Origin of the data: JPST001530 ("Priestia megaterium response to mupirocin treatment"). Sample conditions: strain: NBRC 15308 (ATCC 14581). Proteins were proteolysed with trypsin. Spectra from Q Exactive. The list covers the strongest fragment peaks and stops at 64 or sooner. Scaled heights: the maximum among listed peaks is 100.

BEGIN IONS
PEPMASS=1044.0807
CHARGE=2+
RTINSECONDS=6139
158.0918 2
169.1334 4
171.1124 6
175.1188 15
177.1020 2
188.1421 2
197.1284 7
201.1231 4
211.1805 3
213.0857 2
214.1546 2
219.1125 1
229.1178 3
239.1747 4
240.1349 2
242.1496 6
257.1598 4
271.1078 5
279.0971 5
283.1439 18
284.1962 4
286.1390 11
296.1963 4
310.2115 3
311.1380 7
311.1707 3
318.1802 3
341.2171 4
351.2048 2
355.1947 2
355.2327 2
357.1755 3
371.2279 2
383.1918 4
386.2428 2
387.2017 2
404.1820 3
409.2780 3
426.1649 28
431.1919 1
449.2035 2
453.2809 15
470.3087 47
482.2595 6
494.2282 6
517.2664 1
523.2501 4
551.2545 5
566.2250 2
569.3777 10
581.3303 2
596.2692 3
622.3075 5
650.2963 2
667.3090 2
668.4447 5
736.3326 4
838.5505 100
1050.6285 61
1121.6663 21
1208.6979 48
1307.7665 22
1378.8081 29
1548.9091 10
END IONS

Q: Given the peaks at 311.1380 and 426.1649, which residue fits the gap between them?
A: The difference is 115.0269, which corresponds to aspartate (D), residue mass 115.0269.

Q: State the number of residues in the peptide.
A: A total of 20 residues.

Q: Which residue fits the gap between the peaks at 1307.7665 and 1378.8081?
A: Measured gap 71.0416 versus residue mass 71.0371: a match to alanine (A).

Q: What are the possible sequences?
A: FYDIGIAVSAPDGLVVPVVR
Probability correct: 99%

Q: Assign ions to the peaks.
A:
| m/z | ion |
|---|---|
| 838.5505 | y(8) |
| 1050.6285 | y(10) |
| 1208.6979 | y(12) |
| 470.3087 | y(4) |
| 1378.8081 | y(14) |
| 426.1649 | b(3) |
| 1307.7665 | y(13) |
| 1121.6663 | y(11) |
| 283.1439 | a(2) |
| 175.1188 | y(1) |
| 453.2809 | y(4)-NH3 |
| 286.1390 | int DIG |
| 569.3777 | y(5) |
| 1548.9091 | y(16) |
| 197.1284 | int VP |
| 311.1380 | b(2) |
| 242.1496 | int GIA |
| 171.1124 | int IG |
| 482.2595 | int PDGLV |
| 279.0971 | int YD |
| 668.4447 | y(6) |
| 169.1334 | int VP-CO |
| 383.1918 | int PDGL |
| 296.1963 | int VVP |
| 284.1962 | int IGI |
| 201.1231 | int DI-CO |
| 341.2171 | int GIAV |
| 257.1598 | y(2)-NH3 |
| 229.1178 | int DI |
| 596.2692 | b(5) |
| 409.2780 | int LVVP |
| 355.1947 | int VSAP |
| 355.2327 | int IGIA |
| 371.2279 | int IAVS |
| 449.2035 | int YDIG |
| 213.0857 | int PD |
| 581.3303 | int PDGLVV |
| 158.0918 | y(1)-NH3 |

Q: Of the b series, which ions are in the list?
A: b2, b3 and b5.

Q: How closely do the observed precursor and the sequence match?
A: Against the calculated m/z of 1044.0804, the error is +0.3 ppm.

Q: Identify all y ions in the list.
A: y1, y4, y5, y6, y8, y10, y11, y12, y13, y14 and y16.